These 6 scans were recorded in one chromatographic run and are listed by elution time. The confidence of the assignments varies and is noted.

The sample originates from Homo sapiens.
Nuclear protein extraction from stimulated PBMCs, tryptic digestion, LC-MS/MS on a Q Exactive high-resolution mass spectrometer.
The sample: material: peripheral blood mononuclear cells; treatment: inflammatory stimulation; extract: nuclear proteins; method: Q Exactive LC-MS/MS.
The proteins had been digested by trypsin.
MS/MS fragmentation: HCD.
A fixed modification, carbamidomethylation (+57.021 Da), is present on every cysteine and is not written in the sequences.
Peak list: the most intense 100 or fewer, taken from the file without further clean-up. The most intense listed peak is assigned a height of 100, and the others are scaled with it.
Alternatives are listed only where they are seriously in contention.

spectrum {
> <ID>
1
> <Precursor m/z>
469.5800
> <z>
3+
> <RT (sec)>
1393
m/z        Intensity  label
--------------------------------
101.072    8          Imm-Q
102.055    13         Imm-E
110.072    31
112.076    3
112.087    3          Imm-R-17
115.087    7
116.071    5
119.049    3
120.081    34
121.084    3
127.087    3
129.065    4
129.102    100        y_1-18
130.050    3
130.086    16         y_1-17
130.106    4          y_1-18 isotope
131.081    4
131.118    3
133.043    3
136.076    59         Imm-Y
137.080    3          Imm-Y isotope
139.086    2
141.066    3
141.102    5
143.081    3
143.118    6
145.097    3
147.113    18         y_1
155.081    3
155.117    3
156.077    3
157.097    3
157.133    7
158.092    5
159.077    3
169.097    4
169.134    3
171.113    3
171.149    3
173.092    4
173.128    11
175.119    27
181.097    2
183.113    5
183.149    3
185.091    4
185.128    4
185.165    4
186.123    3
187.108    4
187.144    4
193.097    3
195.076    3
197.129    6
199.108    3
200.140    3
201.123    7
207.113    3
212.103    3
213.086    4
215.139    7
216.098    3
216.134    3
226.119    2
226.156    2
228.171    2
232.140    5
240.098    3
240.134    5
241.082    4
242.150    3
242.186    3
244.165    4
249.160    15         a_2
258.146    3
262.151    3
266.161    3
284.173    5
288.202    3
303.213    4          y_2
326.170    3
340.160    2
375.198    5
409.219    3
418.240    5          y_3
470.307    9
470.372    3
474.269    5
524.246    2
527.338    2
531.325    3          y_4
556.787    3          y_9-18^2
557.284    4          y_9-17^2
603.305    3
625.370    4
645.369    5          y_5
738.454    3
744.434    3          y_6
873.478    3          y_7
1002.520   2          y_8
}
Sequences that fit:
  YLQEEVNIN[+0.9840]RK	secure

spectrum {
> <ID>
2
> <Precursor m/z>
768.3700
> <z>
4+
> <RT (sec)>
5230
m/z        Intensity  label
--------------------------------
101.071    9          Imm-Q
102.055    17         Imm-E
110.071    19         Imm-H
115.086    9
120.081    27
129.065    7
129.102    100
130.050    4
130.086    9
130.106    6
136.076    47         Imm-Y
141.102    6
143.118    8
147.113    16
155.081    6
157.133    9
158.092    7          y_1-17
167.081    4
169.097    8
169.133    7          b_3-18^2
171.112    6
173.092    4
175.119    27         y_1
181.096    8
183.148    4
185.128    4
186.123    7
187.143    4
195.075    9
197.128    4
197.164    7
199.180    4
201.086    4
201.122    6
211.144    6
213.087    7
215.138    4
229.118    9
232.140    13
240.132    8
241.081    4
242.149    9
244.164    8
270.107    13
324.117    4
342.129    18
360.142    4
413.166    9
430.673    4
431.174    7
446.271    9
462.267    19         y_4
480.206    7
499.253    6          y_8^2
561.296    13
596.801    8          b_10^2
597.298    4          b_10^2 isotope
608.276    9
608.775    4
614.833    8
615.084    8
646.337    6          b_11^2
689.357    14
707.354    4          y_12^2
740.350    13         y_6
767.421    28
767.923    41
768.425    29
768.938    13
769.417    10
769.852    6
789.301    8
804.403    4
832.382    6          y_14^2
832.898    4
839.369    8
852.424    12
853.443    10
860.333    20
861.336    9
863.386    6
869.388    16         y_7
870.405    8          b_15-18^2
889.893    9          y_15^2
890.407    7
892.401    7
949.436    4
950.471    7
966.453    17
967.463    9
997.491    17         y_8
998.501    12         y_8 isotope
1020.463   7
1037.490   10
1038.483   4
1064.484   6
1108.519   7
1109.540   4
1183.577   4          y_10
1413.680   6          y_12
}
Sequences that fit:
  KLLEAHEEQNVDSYTESVKEYDSISR at M+1	probable

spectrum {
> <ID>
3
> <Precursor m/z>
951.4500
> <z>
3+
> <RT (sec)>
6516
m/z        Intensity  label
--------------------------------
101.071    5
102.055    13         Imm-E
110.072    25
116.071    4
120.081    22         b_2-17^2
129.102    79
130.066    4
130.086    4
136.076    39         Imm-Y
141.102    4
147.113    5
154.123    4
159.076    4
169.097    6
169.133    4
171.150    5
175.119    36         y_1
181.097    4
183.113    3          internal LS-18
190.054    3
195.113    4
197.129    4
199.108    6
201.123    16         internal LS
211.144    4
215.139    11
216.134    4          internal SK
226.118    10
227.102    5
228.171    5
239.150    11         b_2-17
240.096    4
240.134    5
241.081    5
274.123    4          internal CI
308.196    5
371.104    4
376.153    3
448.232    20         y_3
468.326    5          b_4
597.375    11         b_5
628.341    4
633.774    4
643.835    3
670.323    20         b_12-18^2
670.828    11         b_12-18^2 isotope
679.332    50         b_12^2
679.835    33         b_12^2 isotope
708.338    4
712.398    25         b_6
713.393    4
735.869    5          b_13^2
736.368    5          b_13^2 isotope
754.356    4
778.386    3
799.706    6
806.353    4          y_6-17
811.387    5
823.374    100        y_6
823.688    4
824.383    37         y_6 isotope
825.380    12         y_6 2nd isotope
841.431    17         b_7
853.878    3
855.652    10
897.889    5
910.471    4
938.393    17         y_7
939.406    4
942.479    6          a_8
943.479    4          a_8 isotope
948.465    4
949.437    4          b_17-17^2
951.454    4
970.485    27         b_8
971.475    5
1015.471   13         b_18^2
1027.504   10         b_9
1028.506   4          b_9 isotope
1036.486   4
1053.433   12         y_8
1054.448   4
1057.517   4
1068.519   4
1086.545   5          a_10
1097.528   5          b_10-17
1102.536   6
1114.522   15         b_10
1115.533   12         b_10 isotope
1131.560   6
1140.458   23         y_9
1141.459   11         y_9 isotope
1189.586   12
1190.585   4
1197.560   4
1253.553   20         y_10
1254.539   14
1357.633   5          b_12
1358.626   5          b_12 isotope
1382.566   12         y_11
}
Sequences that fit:
  VRVLEDEEGSKDIELSDDPYDCIR	secure

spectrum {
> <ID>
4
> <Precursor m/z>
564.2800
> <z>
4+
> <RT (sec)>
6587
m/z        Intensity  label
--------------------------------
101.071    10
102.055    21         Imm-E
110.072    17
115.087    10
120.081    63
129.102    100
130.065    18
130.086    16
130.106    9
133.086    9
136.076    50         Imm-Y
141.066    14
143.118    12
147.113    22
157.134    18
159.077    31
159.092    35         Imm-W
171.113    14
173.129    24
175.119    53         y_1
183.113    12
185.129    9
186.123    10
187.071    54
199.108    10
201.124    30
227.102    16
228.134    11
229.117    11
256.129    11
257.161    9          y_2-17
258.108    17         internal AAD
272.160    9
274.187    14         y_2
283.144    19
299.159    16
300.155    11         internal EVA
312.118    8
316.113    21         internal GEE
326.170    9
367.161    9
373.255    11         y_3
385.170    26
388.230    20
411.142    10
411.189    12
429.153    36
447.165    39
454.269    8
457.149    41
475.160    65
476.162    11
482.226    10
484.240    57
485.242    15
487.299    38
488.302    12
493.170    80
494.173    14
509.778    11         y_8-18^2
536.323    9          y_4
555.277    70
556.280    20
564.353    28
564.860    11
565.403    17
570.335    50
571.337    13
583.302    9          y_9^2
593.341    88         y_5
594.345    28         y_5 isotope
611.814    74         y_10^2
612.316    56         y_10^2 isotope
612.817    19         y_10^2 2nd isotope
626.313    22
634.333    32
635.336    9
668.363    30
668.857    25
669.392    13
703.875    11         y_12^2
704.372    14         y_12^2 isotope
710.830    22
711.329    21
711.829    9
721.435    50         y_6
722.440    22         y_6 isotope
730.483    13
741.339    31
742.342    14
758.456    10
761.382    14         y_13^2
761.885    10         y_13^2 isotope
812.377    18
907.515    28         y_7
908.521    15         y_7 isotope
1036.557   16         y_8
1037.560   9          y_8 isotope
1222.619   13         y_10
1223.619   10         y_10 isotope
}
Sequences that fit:
  [+43.0058]-M[+15.9949]ATEVAADALGEEWKGYVVR	probable

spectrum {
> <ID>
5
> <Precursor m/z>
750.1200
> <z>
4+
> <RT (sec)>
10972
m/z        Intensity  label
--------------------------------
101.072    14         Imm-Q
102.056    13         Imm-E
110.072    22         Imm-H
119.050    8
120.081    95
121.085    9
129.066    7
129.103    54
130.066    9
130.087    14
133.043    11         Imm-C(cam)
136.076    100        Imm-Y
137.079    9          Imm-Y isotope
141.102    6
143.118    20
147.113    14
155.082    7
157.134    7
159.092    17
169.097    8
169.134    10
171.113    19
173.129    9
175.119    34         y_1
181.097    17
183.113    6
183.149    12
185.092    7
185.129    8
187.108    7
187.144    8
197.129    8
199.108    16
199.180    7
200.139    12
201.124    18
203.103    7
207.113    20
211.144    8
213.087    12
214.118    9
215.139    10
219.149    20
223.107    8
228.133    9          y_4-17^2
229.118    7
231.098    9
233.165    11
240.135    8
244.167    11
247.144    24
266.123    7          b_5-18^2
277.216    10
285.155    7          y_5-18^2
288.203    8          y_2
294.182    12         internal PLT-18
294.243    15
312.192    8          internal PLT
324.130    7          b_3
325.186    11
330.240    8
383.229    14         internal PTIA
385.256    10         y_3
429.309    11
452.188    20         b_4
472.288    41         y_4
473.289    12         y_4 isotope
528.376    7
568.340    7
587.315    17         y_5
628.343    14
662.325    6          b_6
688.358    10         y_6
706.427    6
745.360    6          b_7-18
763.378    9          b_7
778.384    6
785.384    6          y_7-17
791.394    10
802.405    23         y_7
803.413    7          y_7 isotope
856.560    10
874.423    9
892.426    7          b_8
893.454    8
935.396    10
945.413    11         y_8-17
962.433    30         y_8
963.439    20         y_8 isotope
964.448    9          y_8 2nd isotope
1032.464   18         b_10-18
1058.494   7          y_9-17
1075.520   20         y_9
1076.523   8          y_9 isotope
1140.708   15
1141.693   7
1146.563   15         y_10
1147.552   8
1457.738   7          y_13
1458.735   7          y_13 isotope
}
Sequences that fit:
  ADHQPLTEASYVN[+0.9840]LPTIALCNTDSPLR	probable

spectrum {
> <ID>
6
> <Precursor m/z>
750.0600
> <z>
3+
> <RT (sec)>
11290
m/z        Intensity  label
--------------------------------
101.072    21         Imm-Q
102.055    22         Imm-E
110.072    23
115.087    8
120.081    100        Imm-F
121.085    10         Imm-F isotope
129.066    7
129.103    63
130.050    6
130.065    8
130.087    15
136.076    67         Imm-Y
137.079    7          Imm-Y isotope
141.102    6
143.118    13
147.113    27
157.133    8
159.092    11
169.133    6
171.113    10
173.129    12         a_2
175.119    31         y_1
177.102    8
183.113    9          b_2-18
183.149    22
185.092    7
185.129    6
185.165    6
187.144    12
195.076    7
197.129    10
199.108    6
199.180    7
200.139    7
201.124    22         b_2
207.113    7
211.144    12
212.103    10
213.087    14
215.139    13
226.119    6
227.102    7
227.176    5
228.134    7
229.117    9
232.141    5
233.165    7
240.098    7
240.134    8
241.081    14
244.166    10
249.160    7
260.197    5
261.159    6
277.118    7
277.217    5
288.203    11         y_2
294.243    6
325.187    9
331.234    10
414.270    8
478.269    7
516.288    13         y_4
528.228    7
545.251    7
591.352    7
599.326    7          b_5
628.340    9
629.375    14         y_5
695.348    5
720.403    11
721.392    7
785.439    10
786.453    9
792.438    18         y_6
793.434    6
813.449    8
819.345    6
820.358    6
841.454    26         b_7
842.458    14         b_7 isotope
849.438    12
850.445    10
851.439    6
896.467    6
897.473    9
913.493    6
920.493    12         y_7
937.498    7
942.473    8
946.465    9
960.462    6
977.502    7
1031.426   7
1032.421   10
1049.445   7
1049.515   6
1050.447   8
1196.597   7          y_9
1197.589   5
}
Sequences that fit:
  TVRQNLEPLFEQYINNLR at M+1	favoured
  TVRQNLEPLFEQ[+0.9840]YINNLR	outside chance